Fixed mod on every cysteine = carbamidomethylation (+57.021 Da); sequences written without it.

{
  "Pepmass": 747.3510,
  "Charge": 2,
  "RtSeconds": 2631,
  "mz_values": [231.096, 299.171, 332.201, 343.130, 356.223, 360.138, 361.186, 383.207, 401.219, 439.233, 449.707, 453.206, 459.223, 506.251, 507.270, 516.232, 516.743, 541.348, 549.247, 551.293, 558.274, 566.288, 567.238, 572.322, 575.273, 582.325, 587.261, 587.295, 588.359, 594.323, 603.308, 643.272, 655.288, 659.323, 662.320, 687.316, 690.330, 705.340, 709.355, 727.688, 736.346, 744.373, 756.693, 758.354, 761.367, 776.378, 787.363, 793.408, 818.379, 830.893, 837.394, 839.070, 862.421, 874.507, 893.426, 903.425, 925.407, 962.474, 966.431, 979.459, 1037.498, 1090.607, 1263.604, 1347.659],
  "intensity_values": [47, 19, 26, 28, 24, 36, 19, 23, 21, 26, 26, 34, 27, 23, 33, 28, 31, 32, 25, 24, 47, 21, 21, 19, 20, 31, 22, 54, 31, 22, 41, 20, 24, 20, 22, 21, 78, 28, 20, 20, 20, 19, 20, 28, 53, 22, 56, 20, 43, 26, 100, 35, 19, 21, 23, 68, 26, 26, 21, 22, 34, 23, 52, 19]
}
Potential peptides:
- TGSLFAMQAAGVEPD - low
Matched peaks:
b7-H2O 690.330
b13 1263.604
y2 231.096
b8-H2O 818.379
y3 360.138
y5 516.232
b5 506.251
y6 587.261

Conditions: This one is from Caulobacter vibrioides NA1000. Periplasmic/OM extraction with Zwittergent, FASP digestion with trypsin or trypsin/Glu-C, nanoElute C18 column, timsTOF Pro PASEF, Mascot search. Conditions of this sample: strain: NA1000; medium: PYE. Digestion enzyme: trypsin. Tandem mass spectra were obtained on timsTOF Pro.